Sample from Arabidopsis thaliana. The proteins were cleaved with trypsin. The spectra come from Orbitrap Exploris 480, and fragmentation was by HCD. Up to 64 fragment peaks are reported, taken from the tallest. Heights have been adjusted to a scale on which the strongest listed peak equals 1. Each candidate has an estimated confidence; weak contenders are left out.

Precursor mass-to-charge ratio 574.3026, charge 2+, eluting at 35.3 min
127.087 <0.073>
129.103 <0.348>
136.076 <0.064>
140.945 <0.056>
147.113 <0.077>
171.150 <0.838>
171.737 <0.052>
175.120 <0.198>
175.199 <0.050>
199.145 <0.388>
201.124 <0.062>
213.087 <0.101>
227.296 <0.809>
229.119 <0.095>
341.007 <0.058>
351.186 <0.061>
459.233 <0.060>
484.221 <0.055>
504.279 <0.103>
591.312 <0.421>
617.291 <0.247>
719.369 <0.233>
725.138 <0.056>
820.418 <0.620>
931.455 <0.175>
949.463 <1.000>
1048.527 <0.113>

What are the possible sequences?
VVETQSSLER (secure, 99%)

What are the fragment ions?
a2+ (171.15), y1+ (175.12), b2+ (199.15), int. SL (201.12), int. VE (229.12), y6-H2O++ (351.19), y4+ (504.28), y5+ (591.31), y6+ (719.37), y7+ (820.42), y8-H2O+ (931.46), y8+ (949.46), y9+ (1048.53)

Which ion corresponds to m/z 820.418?
The identity of the m/z 820.418 peak is y7+: the last 7 residues (TQSSLER), charge 1+.

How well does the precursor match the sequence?
The error is +2.2 ppm, given a calculated m/z of 574.3013.

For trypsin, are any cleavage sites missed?
Missed sites: 0.

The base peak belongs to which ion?
m/z 949.463 is labelled y8+, which refers to the last 8 residues (ETQSSLER), charge 1+.